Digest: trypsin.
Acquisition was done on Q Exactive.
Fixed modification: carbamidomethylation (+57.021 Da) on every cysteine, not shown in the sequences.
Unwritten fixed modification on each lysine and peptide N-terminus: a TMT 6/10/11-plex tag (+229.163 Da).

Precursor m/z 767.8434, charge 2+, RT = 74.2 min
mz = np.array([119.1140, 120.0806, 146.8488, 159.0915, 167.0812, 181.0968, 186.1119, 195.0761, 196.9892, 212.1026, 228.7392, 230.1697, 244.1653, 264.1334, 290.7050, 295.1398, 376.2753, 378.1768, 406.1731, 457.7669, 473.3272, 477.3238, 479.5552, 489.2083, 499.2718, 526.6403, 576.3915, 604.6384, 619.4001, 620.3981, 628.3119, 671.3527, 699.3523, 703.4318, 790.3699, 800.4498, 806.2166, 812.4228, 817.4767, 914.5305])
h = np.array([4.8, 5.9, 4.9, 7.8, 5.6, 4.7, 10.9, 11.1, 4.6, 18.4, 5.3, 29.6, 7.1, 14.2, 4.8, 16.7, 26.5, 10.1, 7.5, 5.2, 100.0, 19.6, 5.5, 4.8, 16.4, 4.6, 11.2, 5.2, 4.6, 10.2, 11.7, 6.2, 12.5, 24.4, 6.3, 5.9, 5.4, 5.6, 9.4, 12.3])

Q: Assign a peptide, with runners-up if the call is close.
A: Y[Phospho]M[Oxidation]S[Phospho]QFPK (near certain)

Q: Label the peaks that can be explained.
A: {"imm(F)": 120.0806, "intact tag": 230.1697, "y1": 376.2753, "y2": 473.3272, "y3": 620.3981, "y5-H3PO4": 817.4767}

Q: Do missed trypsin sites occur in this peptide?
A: No missed cleavages.

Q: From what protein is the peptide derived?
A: Polypeptide N-acetylgalactosaminyltransferase 5 (GALNT5, Q7Z7M9), residues 550 to 556.

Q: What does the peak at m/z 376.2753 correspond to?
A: m/z 376.2753 is y1: the last residue (K), charge 1+.